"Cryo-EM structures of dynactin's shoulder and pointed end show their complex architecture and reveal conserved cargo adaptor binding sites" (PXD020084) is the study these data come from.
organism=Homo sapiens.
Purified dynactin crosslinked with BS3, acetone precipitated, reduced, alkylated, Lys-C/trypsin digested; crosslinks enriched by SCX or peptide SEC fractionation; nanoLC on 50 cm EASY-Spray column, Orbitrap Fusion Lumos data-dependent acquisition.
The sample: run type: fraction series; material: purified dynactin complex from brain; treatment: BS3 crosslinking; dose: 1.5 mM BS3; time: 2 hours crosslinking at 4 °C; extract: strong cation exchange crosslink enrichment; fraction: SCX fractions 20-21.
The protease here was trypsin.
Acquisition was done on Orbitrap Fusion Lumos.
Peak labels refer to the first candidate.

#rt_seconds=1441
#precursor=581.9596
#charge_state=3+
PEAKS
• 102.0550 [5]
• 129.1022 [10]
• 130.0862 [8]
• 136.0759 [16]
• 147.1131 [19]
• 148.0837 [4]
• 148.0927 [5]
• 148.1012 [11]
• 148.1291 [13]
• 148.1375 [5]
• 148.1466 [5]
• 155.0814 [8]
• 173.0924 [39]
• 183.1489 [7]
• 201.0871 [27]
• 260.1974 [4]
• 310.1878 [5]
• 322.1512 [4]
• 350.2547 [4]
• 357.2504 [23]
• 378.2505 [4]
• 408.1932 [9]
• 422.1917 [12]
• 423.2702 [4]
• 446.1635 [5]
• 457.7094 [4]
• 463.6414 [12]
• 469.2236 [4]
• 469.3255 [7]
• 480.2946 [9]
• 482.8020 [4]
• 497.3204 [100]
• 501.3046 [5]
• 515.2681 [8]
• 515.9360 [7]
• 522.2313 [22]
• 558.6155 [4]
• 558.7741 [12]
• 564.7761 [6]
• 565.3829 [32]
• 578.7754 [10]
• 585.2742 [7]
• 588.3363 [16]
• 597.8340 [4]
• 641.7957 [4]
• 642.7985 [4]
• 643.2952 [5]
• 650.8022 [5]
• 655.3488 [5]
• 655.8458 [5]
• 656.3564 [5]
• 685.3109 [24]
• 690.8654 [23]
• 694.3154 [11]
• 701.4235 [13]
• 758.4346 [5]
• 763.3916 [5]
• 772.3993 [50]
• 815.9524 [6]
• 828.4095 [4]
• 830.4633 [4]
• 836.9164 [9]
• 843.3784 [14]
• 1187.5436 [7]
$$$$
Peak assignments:
ion	m/z
immonium E	102.0550
y1-H2O	129.1022
y1-NH3	130.0862
immonium Y	136.0759
y1	147.1131
a2	173.0924
b2	201.0871
y2	260.1974
y3	357.2504
b7^2+	422.1917
b8^2+	457.7094
y5	501.3046
y14^3+	515.2681
b9^2+	522.2313
b10^2+	578.7754
y6	588.3363
y11^2+	597.8340
b12-H2O^2+	641.7957
b12^2+	650.8022
y12^2+	655.3488
y12^2+ 13C	655.8458
b13-H2O^2+	685.3109
y13^2+	690.8654
b13^2+	694.3154
y7	701.4235
y14-H2O^2+	763.3916
y14^2+	772.3993
y15-NH3^2+	828.4095
y8	830.4633
y15^2+	836.9164
b7	843.3784
Call: AEYADRHAELSGSPLK
Confidence: 0.99
Not ruled out: none found
PTMs: none
Molecular formula: C75H118N22O26
Calculated mass: 1742.8588 Da
Mass error: -1.0 ppm
Share of listed intensity explained: 55%
Bonds covered: 14 of 15
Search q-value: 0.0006
Observed mass: 1742.857 Da
Stretches of unproven order: R6-H7